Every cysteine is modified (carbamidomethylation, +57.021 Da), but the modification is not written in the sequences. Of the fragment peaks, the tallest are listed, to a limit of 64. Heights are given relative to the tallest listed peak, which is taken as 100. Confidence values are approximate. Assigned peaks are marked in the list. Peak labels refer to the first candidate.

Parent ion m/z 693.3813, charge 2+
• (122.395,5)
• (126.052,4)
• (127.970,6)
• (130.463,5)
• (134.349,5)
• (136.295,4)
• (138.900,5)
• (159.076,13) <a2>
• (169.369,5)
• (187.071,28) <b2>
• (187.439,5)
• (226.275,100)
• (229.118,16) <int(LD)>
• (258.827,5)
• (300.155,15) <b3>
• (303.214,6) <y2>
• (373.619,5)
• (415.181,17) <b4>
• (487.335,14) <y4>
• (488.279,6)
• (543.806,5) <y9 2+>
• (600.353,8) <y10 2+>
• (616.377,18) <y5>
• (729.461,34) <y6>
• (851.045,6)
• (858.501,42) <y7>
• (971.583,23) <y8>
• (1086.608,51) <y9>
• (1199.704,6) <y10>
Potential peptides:
- DALDLELEALRK (90%)
Formula: C60H104N16O21
Calculated mass: 1384.7562 Da
Protein match: Chloroplast vesicle-inducing protein in plastids 1 (CHLRE_13g583550v5, Q66YD0)
Protein's organism: Chlamydomonas reinhardtii
Precursor neutral mass: 1384.748 Da
Specificity: one end was not made by the enzyme

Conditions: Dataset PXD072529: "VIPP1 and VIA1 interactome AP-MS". Species in the dataset: Synechocystis sp. PCC 6803 and Chlamydomonas reinhardtii. The study identifies interaction partners of the chloroplast protein VIA1 and the thylakoid remodelling factor VIPP1, using FLAG and anti-VIPP1 co-immunoprecipitation with mass spectrometry in Chlamydomonas reinhardtii under standard and high light, in wild type and via1 backgrounds, with bead-only or untagged controls. A FLAG IP of a tagged VIA1 ortholog in Synechocystis sp. PCC 6803 tests conservation. Digestion protease: trypsin. The data were collected using HCD fragmentation.